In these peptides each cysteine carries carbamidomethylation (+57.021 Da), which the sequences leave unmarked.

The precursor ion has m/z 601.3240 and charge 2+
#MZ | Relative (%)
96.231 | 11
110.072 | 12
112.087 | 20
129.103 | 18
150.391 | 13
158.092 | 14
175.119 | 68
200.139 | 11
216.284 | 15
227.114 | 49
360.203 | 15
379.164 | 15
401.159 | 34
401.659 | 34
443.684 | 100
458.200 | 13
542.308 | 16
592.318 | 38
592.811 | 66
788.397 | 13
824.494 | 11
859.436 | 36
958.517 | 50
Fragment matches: 175.12 [y(1)]; 788.40 [y(7)]; 859.44 [y(8)]; 958.52 [y(9)]; 542.31 [b(5)]; 158.09 [y(1)-NH3]; 227.11 [b(2)-NH3]; 592.32 [precursor-H2O++]; 592.81 [precursor-NH3++]; 112.09 [R-NH3 immonium]
Putative peptide: SRVAQLNSGNR, probability 99%
Mods: none; Elemental formula: C47H84N20O17; Calculated mass: 1200.6323 Da; Intensity explained: 55%; Source protein: Dioxygenase component, beta subunit (FRAAL3401, Q0RKB3); Protein positions: 82-92; Organism: Frankia alni

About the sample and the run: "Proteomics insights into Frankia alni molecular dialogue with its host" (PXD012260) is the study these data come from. The specimen is from Frankia alni ACN14a. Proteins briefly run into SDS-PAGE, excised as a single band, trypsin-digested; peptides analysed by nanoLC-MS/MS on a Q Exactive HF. The proteins had been digested by trypsin.